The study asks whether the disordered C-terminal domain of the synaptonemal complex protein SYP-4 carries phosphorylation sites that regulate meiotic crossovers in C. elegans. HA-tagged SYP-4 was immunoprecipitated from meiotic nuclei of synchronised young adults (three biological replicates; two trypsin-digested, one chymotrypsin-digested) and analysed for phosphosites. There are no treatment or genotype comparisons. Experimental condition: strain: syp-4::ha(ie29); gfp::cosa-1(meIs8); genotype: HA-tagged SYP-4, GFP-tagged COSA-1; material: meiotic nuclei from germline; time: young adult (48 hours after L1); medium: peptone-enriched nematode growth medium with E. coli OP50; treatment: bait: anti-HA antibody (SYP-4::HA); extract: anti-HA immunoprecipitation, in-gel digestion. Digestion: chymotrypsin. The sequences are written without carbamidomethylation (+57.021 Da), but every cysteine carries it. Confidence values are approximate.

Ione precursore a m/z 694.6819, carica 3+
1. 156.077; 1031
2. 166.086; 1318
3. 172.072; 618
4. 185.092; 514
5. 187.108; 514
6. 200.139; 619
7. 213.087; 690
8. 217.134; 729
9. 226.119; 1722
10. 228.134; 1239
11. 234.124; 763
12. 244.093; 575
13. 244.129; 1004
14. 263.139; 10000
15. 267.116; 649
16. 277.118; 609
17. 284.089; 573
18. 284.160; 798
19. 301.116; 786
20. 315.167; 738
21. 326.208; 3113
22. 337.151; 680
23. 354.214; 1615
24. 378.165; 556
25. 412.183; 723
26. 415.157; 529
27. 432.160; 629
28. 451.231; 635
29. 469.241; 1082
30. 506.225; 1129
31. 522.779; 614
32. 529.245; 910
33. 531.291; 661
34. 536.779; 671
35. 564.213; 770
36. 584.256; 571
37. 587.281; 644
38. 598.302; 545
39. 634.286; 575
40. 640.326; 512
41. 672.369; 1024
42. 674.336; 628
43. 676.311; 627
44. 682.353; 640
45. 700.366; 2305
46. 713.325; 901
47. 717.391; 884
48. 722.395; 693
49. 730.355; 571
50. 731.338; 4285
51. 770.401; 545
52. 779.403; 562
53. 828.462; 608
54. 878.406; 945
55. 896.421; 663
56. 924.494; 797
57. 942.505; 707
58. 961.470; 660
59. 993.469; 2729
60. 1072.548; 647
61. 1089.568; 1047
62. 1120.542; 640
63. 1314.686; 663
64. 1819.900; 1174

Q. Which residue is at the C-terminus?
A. Residue: phenylalanine (F).

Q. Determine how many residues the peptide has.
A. Residues: 19.

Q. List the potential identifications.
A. KDANGTIKNFPGAKN(+0.98)FDPF
Assignment confidence: probable, 95%
Lower-ranked matches: none

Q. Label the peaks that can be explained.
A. 166.086 (y1) | 263.139 (y2) | 378.165 (y3) | 896.421 (y8) | 993.469 (y9) | 244.129 (b2) | 315.167 (b3) | 587.281 (b6) | 700.366 (b7) | 828.462 (b8) | 942.505 (b9) | 1089.568 (b10) | 1314.686 (b13) | 779.403 (b15^2+) | 1819.900 (b17) | 878.406 (y8-18) | 226.119 (b2-18) | 412.183 (b4-17) | 682.353 (b7-18) | 924.494 (b9-18) | 1072.548 (b10-17) | 536.779 (b10-17^2+) | 770.401 (b15-18^2+) | 672.369 (a7) | 172.072 (int(NG)) | 185.092 (int(DP-28)) | 200.139 (int(AK)) | 213.087 (int(DP)) | 301.116 (int(DAN)) | 354.214 (int(PGAK)) | 469.241 (int(PGAKN(+0.98))) | 506.225 (int(KN(+0.98)FD))

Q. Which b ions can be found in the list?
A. b2, b3, b6, b7, b8, b9, b10, b13, b15 and b17.

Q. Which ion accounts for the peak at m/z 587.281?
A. At m/z 587.281 the ion is b6, which denotes the first 6 residues (KDANGT), charge 1+.

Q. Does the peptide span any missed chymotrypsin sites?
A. Number missed: 1, directly after F16.

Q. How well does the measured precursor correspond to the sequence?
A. Using the theoretical m/z of 694.6812, one obtains an error of +1.0 ppm.